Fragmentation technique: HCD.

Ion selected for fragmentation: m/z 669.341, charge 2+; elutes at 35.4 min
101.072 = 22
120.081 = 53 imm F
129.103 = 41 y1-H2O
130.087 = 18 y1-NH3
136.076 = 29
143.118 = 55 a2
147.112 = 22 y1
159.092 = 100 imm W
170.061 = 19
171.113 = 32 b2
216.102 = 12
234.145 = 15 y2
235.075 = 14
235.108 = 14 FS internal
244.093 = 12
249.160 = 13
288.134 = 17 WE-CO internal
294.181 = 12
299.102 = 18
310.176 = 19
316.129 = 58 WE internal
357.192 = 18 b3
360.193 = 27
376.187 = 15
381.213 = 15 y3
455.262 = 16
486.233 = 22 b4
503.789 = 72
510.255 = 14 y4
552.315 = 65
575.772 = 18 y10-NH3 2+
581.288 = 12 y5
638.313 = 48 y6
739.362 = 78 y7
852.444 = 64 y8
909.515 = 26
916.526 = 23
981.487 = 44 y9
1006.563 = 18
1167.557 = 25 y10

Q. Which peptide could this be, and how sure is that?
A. AVWEITGAEFSK
ID confidence: secure
Competing matches: -

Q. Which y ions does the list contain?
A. y1, y2, y3, y4, y5, y6, y7, y8, y9 and y10.

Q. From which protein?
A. DNA ligase 3 (LIG3, P49916), residues 780 to 791.